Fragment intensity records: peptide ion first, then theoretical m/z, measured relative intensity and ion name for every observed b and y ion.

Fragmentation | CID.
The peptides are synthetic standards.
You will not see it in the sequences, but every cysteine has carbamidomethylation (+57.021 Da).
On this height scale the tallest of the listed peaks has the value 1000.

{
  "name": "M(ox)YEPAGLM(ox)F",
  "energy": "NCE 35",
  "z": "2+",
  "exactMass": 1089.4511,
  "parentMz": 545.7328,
  "peakList": [[166.086, 285, "y1"], [311.106, 83, "b2"], [313.122, 277, "y2"], [426.206, 93, "y3"], [440.149, 447, "b3"], [483.227, 87, "y4"], [537.201, 1000, "b4"], [608.238, 113, "b5"], [651.317, 346, "y6"], [665.260, 61, "b6"], [778.344, 298, "b7"], [780.360, 13, "y7"], [925.379, 480, "b8"], [943.423, 28, "y8"]]
}

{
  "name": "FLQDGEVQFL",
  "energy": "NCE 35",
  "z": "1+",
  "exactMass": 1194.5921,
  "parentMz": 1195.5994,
  "peakList": [[389.218, 42, "b3"], [407.229, 17, "y3"], [504.245, 72, "b4"], [506.297, 13, "y4"], [561.267, 78, "b5"], [635.340, 15, "y5"], [690.309, 175, "b6"], [692.361, 38, "y6"], [789.378, 513, "b7"], [807.388, 56, "y7"], [917.436, 568, "b8"], [935.447, 160, "y8"], [1048.531, 23, "y9"], [1064.505, 1000, "b9"]]
}

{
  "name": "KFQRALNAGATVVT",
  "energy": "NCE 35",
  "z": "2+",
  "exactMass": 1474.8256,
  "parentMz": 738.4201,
  "peakList": [[219.134, 3, "y2"], [276.171, 5, "b2"], [318.202, 2, "y3"], [404.229, 2, "b3"], [419.250, 5, "y4"], [465.269, 7, "b8^2"], [490.287, 1, "y5"], [493.780, 8, "b9^2"], [529.299, 38, "b10^2"], [536.809, 2, "y11^2"], [547.309, 9, "y6"], [560.330, 15, "b4"], [579.823, 167, "b11^2"], [600.838, 2, "y12^2"], [618.346, 8, "y7"], [629.357, 709, "b12^2"], [631.367, 26, "b5"], [674.373, 12, "y13^2"], [678.891, 1000, "b13^2"], [732.389, 1, "y8"], [744.452, 44, "b6"], [845.473, 4, "y9"], [858.494, 49, "b7"], [916.510, 1, "y10"], [929.532, 66, "b8"], [986.553, 19, "b9"], [1057.590, 56, "b10"], [1072.611, 8, "y11"], [1158.638, 17, "b11"], [1200.670, 12, "y12"], [1257.706, 21, "b12"], [1347.738, 19, "y13"], [1356.775, 1, "b13"]]
}

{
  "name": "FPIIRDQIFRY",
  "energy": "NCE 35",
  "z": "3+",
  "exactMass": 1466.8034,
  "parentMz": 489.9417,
  "peakList": [[182.081, 2, "y1"], [243.129, 1, "y3^2"], [245.128, 52, "b2"], [299.671, 4, "y4^2"], [314.202, 4, "b5^2"], [338.182, 2, "y2"], [358.213, 14, "b3"], [363.700, 1, "y5^2"], [371.716, 11, "b6^2"], [421.214, 3, "y6^2"], [435.745, 58, "b7^2"], [471.297, 5, "b4"], [485.251, 9, "y3"], [499.264, 45, "y7^2"], [555.806, 208, "y8^2"], [565.821, 1, "b9^2"], [598.335, 10, "y4"], [612.348, 1000, "y9^2"], [627.398, 2, "b5"], [643.872, 1, "b10^2"], [660.875, 502, "y10^2"], [726.393, 14, "y5"], [742.425, 1, "b6"], [841.420, 3, "y6"], [870.483, 1, "b7"], [983.567, 1, "b8"], [997.521, 1, "y7"]]
}

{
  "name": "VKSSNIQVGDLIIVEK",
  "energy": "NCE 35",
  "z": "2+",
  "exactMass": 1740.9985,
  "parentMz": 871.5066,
  "peakList": [[276.155, 84, "y2"], [315.203, 82, "b3"], [375.224, 319, "y3"], [402.235, 108, "b4"], [457.259, 29, "b9^2"], [488.308, 391, "y4"], [493.300, 43, "y9^2"], [516.278, 108, "b5"], [557.329, 24, "y10^2"], [571.314, 56, "b11^2"], [601.392, 257, "y5"], [629.362, 548, "b6"], [670.893, 111, "y12^2"], [684.398, 107, "b13^2"], [714.409, 755, "y13^2"], [714.476, 755, "y6"], [757.420, 514, "b7"], [798.454, 478, "b15^2"], [821.972, 770, "y15^2"], [829.503, 363, "y7"], [856.489, 637, "b8"], [886.524, 1000, "y8"], [913.510, 65, "b9"], [985.593, 752, "y9"], [1028.537, 506, "b10"], [1113.651, 859, "y10"], [1141.621, 167, "b11"], [1226.735, 466, "y11"], [1254.705, 490, "b12"], [1340.778, 213, "y12"], [1367.789, 563, "b13"], [1427.810, 183, "y13"], [1466.858, 310, "b14"], [1514.842, 724, "y14"], [1595.900, 188, "b15"]]
}